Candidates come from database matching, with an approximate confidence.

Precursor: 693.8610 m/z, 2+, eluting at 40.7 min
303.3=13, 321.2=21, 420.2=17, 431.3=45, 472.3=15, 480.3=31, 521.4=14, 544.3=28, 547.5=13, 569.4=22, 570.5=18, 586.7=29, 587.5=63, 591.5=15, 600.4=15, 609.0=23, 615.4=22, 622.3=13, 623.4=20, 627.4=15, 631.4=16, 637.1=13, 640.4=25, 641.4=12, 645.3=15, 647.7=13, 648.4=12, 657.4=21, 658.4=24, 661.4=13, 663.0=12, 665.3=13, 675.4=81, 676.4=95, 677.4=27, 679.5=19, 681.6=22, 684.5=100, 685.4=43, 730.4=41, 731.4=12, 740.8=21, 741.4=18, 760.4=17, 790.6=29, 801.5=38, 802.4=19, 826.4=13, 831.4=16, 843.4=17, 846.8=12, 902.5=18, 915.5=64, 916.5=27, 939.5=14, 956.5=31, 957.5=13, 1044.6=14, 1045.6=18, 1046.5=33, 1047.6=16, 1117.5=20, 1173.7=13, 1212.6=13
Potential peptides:
  GLVAMNADALQQR	very high, 99%
Elemental formula: C57H99N19O19S | Matched intensity: 43% | Cleavages seen: 11 of 12 | Protein match: USP domain-containing protein (CHLRE_12g508250v5, A0A2K3D2Q9) | Residues: 218-230 | Organism: Chlamydomonas reinhardtii | Precursor neutral mass: 1385.707 Da
Matched peaks:
303.3=13 = y2, 321.2=21 = ?, 420.2=17 = ?, 431.3=45 = y3, 472.3=15 = b5, 480.3=31 = ?, 521.4=14 = ?, 544.3=28 = y4, 547.5=13 = ?, 569.4=22 = ?, 570.5=18 = ?, 586.7=29 = ?, 587.5=63 = ?, 591.5=15 = ?, 600.4=15 = ?, 609.0=23 = y11 2+, 615.4=22 = y5, 622.3=13 = ?, 623.4=20 = ?, 627.4=15 = ?, 631.4=16 = ?, 637.1=13 = ?, 640.4=25 = b7-NH3, 641.4=12 = b7-NH3 M+1, 645.3=15 = ?, 647.7=13 = ?, 648.4=12 = ?, 657.4=21 = b7, 658.4=24 = ?, 661.4=13 = ?, 663.0=12 = ?, 665.3=13 = ?, 675.4=81 = ?, 676.4=95 = ?, 677.4=27 = ?, 679.5=19 = ?, 681.6=22 = ?, 684.5=100 = precursor-H2O 2+, 685.4=43 = ?, 730.4=41 = y6, 731.4=12 = y6 M+1, 740.8=21 = ?, 741.4=18 = ?, 760.4=17 = ?, 790.6=29 = ?, 801.5=38 = y7, 802.4=19 = y7 M+1, 826.4=13 = b9-NH3, 831.4=16 = ?, 843.4=17 = b9, 846.8=12 = ?, 902.5=18 = ?, 915.5=64 = y8, 916.5=27 = y8 M+1, 939.5=14 = b10-NH3, 956.5=31 = b10, 957.5=13 = b10 M+1, 1044.6=14 = ?, 1045.6=18 = ?, 1046.5=33 = y9, 1047.6=16 = y9 M+1, 1117.5=20 = y10, 1173.7=13 = ?, 1212.6=13 = b12

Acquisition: Sample origin: Chlamydomonas reinhardtii. Experimental condition: run type: fraction series; material: whole cells; fraction: 50. The protease used was trypsin. Acquired with CID fragmentation. Fragment masses are of low resolution, good to about 0.5 m/z.